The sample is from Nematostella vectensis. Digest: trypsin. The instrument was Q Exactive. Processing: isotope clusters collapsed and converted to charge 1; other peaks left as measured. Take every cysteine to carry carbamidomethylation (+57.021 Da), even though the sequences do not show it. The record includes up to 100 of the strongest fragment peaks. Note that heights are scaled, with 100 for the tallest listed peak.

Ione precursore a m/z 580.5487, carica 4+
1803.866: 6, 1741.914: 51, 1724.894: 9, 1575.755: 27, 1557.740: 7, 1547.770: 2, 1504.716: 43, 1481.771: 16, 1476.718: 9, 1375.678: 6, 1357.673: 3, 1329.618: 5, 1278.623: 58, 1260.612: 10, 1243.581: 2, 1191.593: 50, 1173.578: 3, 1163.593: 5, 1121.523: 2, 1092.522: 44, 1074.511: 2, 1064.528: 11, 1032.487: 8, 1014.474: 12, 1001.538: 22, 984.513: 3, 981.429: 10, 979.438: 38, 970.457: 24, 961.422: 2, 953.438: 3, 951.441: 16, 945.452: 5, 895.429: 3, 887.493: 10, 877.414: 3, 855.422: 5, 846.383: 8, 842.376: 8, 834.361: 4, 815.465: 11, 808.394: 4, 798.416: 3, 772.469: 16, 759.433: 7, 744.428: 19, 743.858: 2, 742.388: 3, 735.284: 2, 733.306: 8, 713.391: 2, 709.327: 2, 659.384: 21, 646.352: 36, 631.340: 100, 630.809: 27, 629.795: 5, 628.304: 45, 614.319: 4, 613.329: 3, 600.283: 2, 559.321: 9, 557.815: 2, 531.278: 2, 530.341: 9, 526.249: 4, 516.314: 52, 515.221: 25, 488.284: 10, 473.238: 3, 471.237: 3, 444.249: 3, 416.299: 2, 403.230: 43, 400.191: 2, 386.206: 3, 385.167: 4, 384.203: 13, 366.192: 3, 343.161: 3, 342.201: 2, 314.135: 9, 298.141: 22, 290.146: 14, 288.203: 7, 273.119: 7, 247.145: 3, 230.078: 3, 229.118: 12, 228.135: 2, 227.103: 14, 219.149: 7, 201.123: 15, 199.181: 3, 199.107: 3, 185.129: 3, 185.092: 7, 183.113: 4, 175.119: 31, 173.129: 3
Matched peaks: 175.119 = y(1); 290.146 = y(2); 403.230 = y(3); 516.314 = y(4); 631.340 = y(5); 744.428 = y(6); 815.465 = y(7); 247.145 = b(2); 384.203 = b(3); 471.237 = b(4); 600.283 = b(5); 842.376 = b(7); 979.438 = b(8); 1092.522 = b(9); 1191.593 = b(10); 1278.623 = b(11); 1375.678 = b(12); 1504.716 = b(13); 1575.755 = b(14); 1803.866 = b(16); 273.119 = y(2)-NH3; 386.206 = y(3)-NH3; 613.329 = y(5)-H2O; 614.319 = y(5)-NH3; 366.192 = b(3)-H2O; 961.422 = b(8)-H2O; 1074.511 = b(9)-H2O; 1173.578 = b(10)-H2O; 1260.612 = b(11)-H2O; 630.809 = b(11)-H2O++; 1357.673 = b(12)-H2O; 743.858 = b(13)-H2O++; 1557.740 = b(14)-H2O; 1064.528 = b(19)-NH3++; 219.149 = a(2); 951.441 = a(8); 1163.593 = a(10); 1476.718 = a(13); 1547.770 = a(14); 185.092 = int SP; 185.129 = int AL; 199.107 = int PE-CO; 201.123 = int LD-CO; 227.103 = int PE; 229.118 = int LD; 298.141 = int PEA; 314.135 = int SPE; 342.201 = int LDL; 526.249 = int PEALD
Top hit: FVHSENQHLVSPEALDLLDR
Assignment confidence: confident
Mods: none
Chemical formula: C102H159N29O33
Species: Nematostella vectensis
Observed mass: 2318.166 Da
Order not fixed by the main ion series: F1-V2, N6-Q7